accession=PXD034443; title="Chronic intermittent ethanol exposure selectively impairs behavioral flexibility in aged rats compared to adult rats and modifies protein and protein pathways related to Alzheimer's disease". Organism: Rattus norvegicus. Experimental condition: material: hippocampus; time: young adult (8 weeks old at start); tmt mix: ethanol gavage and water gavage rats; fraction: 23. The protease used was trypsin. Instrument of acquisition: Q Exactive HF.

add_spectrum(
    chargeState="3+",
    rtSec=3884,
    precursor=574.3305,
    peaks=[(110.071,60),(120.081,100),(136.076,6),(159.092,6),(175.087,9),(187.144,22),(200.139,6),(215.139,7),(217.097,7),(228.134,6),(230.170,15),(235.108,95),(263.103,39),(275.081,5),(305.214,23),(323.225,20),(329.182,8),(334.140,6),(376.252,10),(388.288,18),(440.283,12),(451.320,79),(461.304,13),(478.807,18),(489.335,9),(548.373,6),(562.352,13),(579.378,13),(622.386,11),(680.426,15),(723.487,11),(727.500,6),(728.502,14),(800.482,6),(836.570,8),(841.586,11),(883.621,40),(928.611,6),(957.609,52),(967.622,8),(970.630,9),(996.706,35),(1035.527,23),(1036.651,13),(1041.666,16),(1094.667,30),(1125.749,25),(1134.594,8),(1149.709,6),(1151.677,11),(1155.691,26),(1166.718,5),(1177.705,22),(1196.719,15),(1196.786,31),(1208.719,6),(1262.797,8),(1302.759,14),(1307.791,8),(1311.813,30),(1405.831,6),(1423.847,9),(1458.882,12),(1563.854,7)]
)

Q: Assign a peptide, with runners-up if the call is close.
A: DFFDAEIK(+304.21)K(+304.21) (confidence 0.99)

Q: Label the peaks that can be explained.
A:
120.08: immonium F
235.11: a2
263.10: b2
305.21: cleaved tag
334.14: internal-FDA
451.32: y1
883.62: y2
996.71: y3
1125.75: y4
1196.79: y5
1311.81: y6
1458.88: y7